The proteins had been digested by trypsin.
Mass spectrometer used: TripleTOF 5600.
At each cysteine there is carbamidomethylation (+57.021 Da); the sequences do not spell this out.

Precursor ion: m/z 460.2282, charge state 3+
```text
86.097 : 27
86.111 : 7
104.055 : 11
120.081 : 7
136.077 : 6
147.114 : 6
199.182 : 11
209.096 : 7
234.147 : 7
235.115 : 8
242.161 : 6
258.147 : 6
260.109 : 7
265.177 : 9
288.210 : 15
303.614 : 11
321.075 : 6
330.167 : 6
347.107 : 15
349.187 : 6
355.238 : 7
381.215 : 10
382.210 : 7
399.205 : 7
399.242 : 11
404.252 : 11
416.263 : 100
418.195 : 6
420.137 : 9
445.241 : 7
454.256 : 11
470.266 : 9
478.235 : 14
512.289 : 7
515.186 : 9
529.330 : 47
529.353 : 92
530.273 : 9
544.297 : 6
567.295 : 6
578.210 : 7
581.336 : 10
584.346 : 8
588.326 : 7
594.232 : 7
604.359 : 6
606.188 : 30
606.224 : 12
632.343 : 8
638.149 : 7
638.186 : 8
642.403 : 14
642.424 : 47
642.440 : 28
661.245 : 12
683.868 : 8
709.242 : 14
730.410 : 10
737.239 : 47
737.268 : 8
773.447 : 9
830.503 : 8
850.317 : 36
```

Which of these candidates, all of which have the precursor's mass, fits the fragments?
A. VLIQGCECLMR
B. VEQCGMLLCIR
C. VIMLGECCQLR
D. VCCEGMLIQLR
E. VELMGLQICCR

Candidate D: VCCEGMLIQLR. Matched b and y ions by option: 0 for A, 0 for B, 1 for C, 9 for D and 1 for E.

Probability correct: 90%
Peaks accounted for: imm L/I 86.10; imm M 104.06; b2 260.11; y4++ 265.18; y3-NH3 399.24; y3 416.26; b3 420.14; y4 529.35; y5 642.42; a6 709.24; b6 737.24; y7 830.50; b7 850.32